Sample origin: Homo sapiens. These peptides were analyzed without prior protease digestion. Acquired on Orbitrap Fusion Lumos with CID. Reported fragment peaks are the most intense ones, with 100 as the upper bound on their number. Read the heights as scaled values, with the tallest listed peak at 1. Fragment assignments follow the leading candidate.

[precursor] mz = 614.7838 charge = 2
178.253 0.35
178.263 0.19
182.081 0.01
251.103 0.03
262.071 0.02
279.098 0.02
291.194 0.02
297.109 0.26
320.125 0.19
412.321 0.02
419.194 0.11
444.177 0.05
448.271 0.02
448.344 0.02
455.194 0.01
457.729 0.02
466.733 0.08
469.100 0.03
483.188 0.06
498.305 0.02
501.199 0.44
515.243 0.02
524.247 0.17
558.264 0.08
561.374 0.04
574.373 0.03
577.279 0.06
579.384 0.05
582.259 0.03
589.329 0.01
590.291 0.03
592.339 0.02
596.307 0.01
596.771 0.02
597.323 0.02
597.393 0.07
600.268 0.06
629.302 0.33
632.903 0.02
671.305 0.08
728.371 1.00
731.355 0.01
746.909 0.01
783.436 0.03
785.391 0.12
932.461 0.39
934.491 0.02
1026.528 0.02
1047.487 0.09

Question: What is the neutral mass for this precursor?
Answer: The expression (m/z − 1.00728) × 2 evaluates to 1227.553 Da.

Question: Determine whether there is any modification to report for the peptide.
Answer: Nope.

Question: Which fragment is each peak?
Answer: 182.081 y1 +Y, 297.109 y2 +D, 444.177 y3 +F, 501.199 y4 +G, 600.268 y5 +V, 671.305 y6 +A, 558.264 b5, 629.302 b6 +A, 728.371 b7 +V, 785.391 b8 +G, 932.461 b9 +F, 466.733 b9++, 1047.487 b10 +D, 524.247 b10++, 279.098 y2-H2O, 483.188 y4-H2O, 582.259 y5-H2O, 457.729 b9-H2O++, 515.243 b10-H2O++, 320.125 int(GFD), 419.194 int(VGFD)

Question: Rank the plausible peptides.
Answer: RQDSAAVGFDY [near certain]

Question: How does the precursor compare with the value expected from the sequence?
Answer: Calculated m/z 614.7833 implies an error of +0.8 ppm.

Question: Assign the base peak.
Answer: m/z 728.371 is assigned as b7, that is, the first 7 residues (RQDSAAV), charge 1+.

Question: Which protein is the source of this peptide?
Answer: Src substrate cortactin (CTTN, Q14247), residues 279 to 289.

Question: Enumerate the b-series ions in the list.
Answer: b5, b6, b7, b8, b9 and b10.